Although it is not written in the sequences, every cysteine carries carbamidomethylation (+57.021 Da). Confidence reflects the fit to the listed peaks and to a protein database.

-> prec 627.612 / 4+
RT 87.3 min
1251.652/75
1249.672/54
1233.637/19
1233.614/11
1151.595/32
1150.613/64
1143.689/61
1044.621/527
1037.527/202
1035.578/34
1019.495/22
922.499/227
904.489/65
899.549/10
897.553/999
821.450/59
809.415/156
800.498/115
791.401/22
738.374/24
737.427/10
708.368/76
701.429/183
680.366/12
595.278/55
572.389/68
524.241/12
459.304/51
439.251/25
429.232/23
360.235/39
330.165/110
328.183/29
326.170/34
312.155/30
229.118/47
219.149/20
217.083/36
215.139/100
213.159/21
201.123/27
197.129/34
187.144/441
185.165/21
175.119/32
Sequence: TLTAVHDAILTDLVFPVEIVGKR (prob. 0.99)
Mods: none | Chemical formula: C115H191N29O33 | Calculated mass: 2506.4159 Da | Bonds covered: 15 of 22 | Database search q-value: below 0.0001
Peak labels: y1 175.12, int. LV-28 185.17, a2 187.14, b2-18 197.13, int. DL-28 201.12, int. LV 213.16, b2 215.14, int. TD 217.08, int. DL 229.12, int. LTD-18 312.16, int. PVE 326.17, int. LTD 330.17, y3 360.24, int. TDLV 429.23, y4 459.30, y5 572.39, y6 701.43, b7 738.37, b8-18 791.40, y7 800.50, b8 809.42, y8 897.55, b9-18 904.49, b9 922.50, b10 1035.58, y9 1044.62, y10 1143.69, b12-18 1233.64, b12 1251.65

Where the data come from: The biological material was derived from Sordaria macrospora. Protease: trypsin.